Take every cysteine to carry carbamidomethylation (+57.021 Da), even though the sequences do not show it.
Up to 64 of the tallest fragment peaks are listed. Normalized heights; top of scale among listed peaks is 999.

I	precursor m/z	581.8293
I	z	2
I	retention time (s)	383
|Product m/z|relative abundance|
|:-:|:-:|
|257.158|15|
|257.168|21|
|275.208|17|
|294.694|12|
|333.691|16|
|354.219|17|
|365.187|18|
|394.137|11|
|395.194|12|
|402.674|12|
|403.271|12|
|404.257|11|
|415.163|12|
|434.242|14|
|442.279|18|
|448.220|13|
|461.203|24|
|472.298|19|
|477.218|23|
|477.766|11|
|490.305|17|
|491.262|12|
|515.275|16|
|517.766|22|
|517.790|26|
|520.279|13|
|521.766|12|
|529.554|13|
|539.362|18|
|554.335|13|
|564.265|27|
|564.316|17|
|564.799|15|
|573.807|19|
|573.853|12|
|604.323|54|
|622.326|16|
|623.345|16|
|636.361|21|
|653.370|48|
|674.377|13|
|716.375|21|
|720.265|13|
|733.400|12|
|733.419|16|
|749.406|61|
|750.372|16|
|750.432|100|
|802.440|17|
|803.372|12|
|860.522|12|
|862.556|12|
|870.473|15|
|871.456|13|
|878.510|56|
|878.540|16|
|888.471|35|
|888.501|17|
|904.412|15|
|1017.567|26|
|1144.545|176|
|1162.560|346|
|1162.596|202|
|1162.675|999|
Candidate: GGGIKPYSQKK
Estimated probability: 0.90
Not ruled out: none found
PTMs: none
Formula: C52H87N15O15
Error: -5.6 ppm
Explained intensity: 45%
Bond coverage: 6 of 10
Order taken from the database: G1-I4
Matched peaks: 275.208: y2 | 403.271: y3 | 472.298: y4-H2O | 490.305: y4 | 653.370: y5 | 733.400: y6-NH3 | 750.432: y6 | 860.522: y7-H2O | 878.510: y7 | 888.471: b9 | 1162.675: parent

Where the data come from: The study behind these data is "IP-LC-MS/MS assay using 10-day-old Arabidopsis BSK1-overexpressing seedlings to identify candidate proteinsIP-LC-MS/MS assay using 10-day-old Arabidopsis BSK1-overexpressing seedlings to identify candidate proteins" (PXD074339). The sample analysed here came from Arabidopsis thaliana. Experimental condition: material: seedlings; time: 10 days; extract: anti-GFP immunoprecipitation. Digestion: trypsin. MS instrument: timsTOF Pro | fragmentation: CID.